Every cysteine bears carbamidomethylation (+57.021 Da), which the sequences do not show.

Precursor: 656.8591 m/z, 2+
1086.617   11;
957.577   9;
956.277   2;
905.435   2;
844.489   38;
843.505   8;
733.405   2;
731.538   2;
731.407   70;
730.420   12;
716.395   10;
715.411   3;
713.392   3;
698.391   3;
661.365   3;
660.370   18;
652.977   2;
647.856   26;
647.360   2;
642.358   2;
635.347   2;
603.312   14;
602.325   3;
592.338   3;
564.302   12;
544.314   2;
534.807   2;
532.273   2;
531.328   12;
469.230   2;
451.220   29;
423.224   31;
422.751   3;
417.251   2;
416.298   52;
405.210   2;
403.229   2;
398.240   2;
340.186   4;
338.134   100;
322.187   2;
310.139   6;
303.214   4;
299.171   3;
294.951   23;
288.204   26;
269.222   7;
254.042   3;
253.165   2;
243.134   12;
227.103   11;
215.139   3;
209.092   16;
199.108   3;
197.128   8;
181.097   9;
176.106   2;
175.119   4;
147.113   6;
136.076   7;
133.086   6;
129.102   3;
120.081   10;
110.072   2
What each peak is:
ion	m/z
y1 +K	147.113
y2 +R	303.214
y3 +I	416.298
y4 +D	531.328
y5 +Q(deam)	660.370
y6 +A	731.407
y7 +L	844.489
y7^2	422.751
y8 +L	957.577
y9 +E	1086.617
y10^2 +P	592.338
b2 +EP	227.103
b4 +EL	469.230
y1-H2O	129.102
y5-H2O	642.358
y6-H2O	713.392
y9-H2O^2	534.807
b2-H2O	209.092
b3-H2O	338.134
b4-H2O	451.220
b5-H2O	564.302
b6-H2O	635.347
a2	199.108
parent-H2O^2	647.856
int. EL-CO	215.139
int. EL	243.134
int. PEL	340.186
Best match: EPELLAQ(deam)DIRK (prob. 0.99)
Modifications: deamidation on Q7
Molecular formula: C57H97N15O20
Calculated mass: 1311.7034 Da
Share of listed intensity explained: 66%
Protein's organism: Homo sapiens
Precursor neutral mass: 1311.704 Da
Residues the ladder does not order: none

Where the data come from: Species: Homo sapiens. Fragmentation method: HCD.